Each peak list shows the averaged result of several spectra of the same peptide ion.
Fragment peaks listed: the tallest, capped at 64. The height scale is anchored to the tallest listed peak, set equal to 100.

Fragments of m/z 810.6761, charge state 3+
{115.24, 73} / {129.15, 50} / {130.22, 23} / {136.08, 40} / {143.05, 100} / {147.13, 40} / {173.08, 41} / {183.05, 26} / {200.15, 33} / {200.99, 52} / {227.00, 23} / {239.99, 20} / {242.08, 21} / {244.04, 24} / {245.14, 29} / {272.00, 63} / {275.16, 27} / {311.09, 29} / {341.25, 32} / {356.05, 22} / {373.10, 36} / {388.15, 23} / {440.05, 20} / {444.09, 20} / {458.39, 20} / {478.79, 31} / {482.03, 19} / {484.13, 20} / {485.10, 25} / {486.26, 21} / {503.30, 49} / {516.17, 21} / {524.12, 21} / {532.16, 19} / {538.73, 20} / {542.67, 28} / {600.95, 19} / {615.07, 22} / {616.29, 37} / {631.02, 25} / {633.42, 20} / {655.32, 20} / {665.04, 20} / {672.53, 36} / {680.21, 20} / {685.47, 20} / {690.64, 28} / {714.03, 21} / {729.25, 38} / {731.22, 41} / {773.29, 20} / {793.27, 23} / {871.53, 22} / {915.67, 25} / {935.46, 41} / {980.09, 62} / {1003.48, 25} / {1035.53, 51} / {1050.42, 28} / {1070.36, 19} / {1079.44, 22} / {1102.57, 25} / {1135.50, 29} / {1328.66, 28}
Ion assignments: {"y1 +K": 147.13, "y2 +K": 275.16, "y3 +L": 388.15, "y4 +D": 503.30, "y5 +L": 616.29, "y6 +D": 731.22, "y7++ +M(+15.99)": 440.05, "y8 +G": 935.46, "y9 +D": 1050.42, "y11 +YD": 1328.66, "y11++": 665.04, "y12++ +E": 729.25, "y13++ +Q": 793.27, "y15++ +DE": 915.67, "y16++ +E": 980.09, "b2 +AA": 143.05, "b3 +E": 272.00, "b10": 1102.57, "b11++ +Y": 633.42, "y1-H2O": 129.15, "y19-H2O++": 1135.50, "b10-H2O++": 542.67, "a2": 115.24, "a3": 244.04, "Y immonium": 136.08}
Assignment: AAEAQ(+0.98)EDEQEYDDGM(+15.99)DLDLKK (80%) / AAEAQEDEQ(+0.98)EYDDGM(+15.99)DLDLKK (20%)
The peaks do not settle the modification site.

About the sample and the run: The sample was taken from Zea mays. Frag. method: HCD. Fragment masses are of low resolution, good to about 0.5 m/z.